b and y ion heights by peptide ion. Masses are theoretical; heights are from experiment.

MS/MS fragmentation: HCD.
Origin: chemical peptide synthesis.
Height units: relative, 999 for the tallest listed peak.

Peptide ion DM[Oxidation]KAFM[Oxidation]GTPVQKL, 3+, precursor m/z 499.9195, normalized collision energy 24
[132.102, 30] (y1)
[260.197, 70] (y2)
[263.070, 70] (b2)
[292.692, 370] (y5++)
[343.216, 20] (y6++)
[378.656, 90] (b6++)
[388.255, 50] (y3)
[391.165, 20] (b3)
[407.167, 50] (b7++)
[445.244, 10] (y8++)
[457.691, 330] (b8++)
[462.202, 20] (b4)
[487.324, 40] (y4)
[518.778, 10] (y9++)
[555.752, 20] (b10++)
[584.377, 999] (y5)
[609.270, 30] (b5)
[618.344, 70] (y11++)
[683.828, 10] (b12++)
[685.424, 20] (y6)
[742.446, 70] (y7)
[756.305, 30] (b6)
[813.327, 30] (b7)
[914.375, 50] (b8)

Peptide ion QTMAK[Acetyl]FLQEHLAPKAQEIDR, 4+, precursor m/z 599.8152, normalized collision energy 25
[175.119, 50] (y1)
[202.119, 10] (y3++)
[230.114, 80] (b2)
[361.154, 10] (b3)
[366.188, 10] (y6++)
[403.230, 20] (y3)
[426.570, 20] (y11+++)
[432.191, 100] (b4)
[478.762, 70] (y8++)
[512.271, 90] (y13+++)
[514.280, 70] (y9++)
[532.273, 30] (y4)
[549.965, 220] (y14+++)
[570.822, 60] (y10++)
[598.988, 999] (y15+++)
[639.352, 70] (y11++)
[655.690, 500] (y16+++)
[660.331, 30] (y5)
[679.369, 370] (y17+++)
[703.873, 70] (y12++)
[723.049, 300] (y18+++)
[731.368, 40] (y6)
[741.381, 40] (b19+++)
[756.732, 60] (y19+++)
[767.902, 100] (y13++)
[824.444, 90] (y14++)
[897.979, 130] (y15++)
[956.516, 30] (y8)
[983.031, 20] (y16++)

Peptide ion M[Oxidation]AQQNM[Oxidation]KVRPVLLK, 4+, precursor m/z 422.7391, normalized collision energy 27
[147.113, 999] (y1)
[187.144, 77] (y3++)
[219.080, 205] (b2)
[260.197, 230] (y2)
[285.205, 77] (y5++)
[318.227, 51] (y8+++)
[347.138, 128] (b3)
[363.255, 102] (y6++)
[367.239, 102] (y9+++)
[373.281, 102] (y3)
[405.253, 256] (y10+++)
[412.789, 743] (y7++)
[439.225, 77] (b11+++)
[447.939, 307] (y11+++)
[476.837, 487] (y8++)
[476.920, 51] (b12+++)
[490.626, 666] (y12+++)
[514.305, 897] (y13+++)
[550.355, 256] (y9++)
[569.402, 154] (y5)
[607.376, 230] (y10++)
[658.334, 128] (b11++)
[671.405, 359] (y11++)
[714.876, 154] (b12++)